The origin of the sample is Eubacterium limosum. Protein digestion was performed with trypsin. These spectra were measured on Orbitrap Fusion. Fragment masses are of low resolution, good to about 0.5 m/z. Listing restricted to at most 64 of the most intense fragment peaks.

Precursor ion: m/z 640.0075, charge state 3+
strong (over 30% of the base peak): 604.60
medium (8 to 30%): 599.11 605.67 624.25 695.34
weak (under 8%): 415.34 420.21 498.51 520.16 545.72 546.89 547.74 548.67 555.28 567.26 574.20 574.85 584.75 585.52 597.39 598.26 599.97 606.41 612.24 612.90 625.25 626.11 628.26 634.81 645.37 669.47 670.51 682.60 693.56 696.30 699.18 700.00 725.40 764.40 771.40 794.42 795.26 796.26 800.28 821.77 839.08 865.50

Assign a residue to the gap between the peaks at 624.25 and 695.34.
The residue matching the gap of 71.09 is alanine (A), residue mass 71.04.

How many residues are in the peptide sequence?
Number of residues: 19.

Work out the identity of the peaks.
{"y4": 420.21, "b5": 555.28, "y5": 567.26, "y12++": 574.20, "b12++": 612.24, "y6": 624.25, "y7": 695.34, "y7 13C": 696.30}

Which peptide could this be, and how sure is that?
* LKEAISEGPQAVAGFSSAR: secure, 99%

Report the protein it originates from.
Formate dehydrogenase subunit alpha (fdhF, A0ABT5UUH0), residues 304 to 322 (not unique: other genes encoding it, 2).

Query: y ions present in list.
y4, y5, y6, y7 and y12.

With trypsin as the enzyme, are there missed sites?
Missed cleavage count: 1; located after K2.